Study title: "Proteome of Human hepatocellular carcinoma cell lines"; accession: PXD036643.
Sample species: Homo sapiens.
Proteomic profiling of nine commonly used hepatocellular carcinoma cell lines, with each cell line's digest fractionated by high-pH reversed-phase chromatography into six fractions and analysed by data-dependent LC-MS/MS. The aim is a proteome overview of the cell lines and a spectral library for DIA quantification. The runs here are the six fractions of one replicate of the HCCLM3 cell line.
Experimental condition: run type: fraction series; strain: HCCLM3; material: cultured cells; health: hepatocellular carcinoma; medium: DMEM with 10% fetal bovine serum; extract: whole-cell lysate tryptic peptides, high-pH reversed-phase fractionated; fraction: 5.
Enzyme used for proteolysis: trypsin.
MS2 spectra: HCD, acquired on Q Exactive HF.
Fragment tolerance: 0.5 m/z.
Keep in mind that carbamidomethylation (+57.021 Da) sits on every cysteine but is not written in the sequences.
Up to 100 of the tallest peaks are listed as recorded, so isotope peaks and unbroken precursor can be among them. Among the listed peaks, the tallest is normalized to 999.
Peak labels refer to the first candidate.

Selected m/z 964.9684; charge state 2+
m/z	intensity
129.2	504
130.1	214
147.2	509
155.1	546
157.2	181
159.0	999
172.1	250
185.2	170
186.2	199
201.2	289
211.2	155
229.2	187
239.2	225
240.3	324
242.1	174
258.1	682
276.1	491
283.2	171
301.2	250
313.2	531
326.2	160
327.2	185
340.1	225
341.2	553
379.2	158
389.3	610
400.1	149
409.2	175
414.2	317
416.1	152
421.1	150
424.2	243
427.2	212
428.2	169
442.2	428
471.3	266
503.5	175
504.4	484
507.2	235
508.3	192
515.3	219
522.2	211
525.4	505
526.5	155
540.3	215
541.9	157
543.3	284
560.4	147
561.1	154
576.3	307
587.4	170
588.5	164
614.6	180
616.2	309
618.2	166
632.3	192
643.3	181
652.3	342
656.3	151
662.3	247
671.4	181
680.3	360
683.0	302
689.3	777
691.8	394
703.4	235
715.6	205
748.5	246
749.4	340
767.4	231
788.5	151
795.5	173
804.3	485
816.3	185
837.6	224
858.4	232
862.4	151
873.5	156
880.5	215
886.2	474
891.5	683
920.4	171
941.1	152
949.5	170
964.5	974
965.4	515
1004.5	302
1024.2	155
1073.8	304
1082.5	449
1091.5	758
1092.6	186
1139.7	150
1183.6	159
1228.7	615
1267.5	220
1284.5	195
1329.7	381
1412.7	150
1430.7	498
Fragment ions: 147.2 (y1), 276.1 (y2), 389.3 (y3), 504.4 (y4), 632.3 (y5), 689.3 (y6), 804.3 (y7), 891.5 (y8), 1004.5 (y9), 1091.5 (y10), 1228.7 (y11), 1329.7 (y12), 1430.7 (y13), 837.6 (y15^2), 886.2 (y16^2), 313.2 (b4), 129.2 (y1-H2O), 671.4 (y6-H2O), 1412.7 (y13-H2O), 471.3 (a5), 1092.6 (y10+i)
Match: ASPGWTTHSISDGKDLEK, very high
PTMs: none | Chemical formula: C83H129N23O30 | Precursor mass error: -2.8 ppm | Neutral mass: 1927.922 Da